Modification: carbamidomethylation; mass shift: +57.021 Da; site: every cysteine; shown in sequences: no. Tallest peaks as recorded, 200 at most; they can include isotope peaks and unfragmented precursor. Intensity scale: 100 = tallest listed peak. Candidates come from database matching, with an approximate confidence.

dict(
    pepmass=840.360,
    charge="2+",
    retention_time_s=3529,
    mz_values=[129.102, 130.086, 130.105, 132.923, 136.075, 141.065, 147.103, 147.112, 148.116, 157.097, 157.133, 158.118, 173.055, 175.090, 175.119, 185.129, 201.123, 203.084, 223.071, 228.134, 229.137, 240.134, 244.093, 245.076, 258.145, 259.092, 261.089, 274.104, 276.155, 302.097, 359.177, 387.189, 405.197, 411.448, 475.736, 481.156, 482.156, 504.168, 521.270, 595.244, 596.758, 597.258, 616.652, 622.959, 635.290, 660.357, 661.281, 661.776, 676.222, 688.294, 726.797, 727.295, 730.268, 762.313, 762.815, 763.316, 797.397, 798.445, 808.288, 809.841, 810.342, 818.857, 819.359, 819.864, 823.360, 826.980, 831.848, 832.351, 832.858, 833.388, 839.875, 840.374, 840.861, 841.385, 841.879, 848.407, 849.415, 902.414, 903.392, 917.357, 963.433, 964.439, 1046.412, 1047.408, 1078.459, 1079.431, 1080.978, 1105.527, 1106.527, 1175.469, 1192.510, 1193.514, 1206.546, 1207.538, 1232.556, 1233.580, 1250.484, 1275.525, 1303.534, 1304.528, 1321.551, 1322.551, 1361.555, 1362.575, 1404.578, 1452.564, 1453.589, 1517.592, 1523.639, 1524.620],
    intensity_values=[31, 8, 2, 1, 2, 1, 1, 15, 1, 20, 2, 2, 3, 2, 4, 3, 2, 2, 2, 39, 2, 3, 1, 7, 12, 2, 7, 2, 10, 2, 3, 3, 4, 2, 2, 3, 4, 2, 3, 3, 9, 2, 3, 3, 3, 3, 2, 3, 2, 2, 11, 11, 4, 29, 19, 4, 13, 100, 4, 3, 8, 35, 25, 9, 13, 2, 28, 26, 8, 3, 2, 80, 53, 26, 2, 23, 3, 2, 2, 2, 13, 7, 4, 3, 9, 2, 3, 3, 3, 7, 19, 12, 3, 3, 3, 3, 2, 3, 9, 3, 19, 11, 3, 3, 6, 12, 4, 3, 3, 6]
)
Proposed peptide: [+43.0058]-IAMENDDGRTEEEK (prob. 0.99)
Matched intensity: 48%; Cleavages seen: 11 of 13; From protein: Ataxin-2-like protein (ATXN2L, Q8WWM7); Location: 313-326; Protein's organism: Homo sapiens; Stretches of unproven order: G8-R9, T10-E11
Peak labels: a1 (129.102) | y1-NH3 (130.086) | a1 13C (130.105) | y1 (147.112) | y1 13C (148.116) | b1 (157.097) | internal-DG (173.055) | internal-AM-CO (175.090) | internal-AM (203.084) | b2 (228.134) | b2 13C (229.137) | internal-EN (244.093) | y2-H2O (258.145) | internal-EE (259.092) | internal-ME (261.089) | y2 (276.155) | b3 (359.177) | y3-H2O (387.189) | y3 (405.197) | y10^2 (596.758) | y10^2 13C (597.258) | y5 (635.290) | y11^2 (661.281) | y12^2 (726.797) | y12^2 13C (727.295) | y13^2 (762.313) | y13^2 13C (762.815) | y13^2 13C2 (763.316) | parent-NH3^2 (831.848) | parent-NH3^2 13C (832.351) | parent-NH3^2 13C2 (832.858) | y7 (848.407) | y7 13C (849.415) | y8 (963.433) | y8 13C (964.439) | y9 (1078.459) | y10-NH3 (1175.469) | y10 (1192.510) | y10 13C (1193.514) | b11 (1275.525) | y11-H2O (1303.534) | y11-H2O 13C (1304.528) | y11 (1321.551) | y11 13C (1322.551) | b12 (1404.578) | y12 (1452.564) | y13 (1523.639)

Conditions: Sample organism: Homo sapiens. Experimental condition: run type: fraction series; strain: HEK293; material: cells; dose: 250 µg peptide; fraction: 01. Proteins were digested with trypsin. Fragmentation used: HCD.